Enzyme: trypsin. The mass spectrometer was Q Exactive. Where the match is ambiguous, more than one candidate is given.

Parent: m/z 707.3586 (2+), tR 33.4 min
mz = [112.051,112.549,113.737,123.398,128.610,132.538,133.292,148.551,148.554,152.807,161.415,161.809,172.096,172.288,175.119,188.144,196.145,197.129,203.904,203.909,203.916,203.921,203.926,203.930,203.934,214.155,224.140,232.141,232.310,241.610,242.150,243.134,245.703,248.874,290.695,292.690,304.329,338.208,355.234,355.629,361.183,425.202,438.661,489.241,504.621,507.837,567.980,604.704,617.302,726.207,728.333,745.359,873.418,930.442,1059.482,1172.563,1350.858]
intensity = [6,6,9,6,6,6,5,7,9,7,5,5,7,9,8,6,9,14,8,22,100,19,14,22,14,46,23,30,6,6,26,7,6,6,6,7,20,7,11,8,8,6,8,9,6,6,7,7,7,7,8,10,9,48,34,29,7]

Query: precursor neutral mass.
Neutral mass = 2 × (m/z − 1.00728) = 1412.703 Da.

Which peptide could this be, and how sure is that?
QLLEGQQQQEGR [confident]

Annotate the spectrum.
175.119 = y1 | 214.155 = a2 | 224.140 = b2-H2O | 232.141 = y2 | 242.150 = b2 | 243.134 = int(LE) | 338.208 = b3-NH3 | 355.234 = b3 | 361.183 = y3 | 489.241 = y4 | 617.302 = y5 | 728.333 = y6-NH3 | 745.359 = y6 | 873.418 = y7 | 930.442 = y8 | 1059.482 = y9 | 1172.563 = y10

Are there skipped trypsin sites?
None.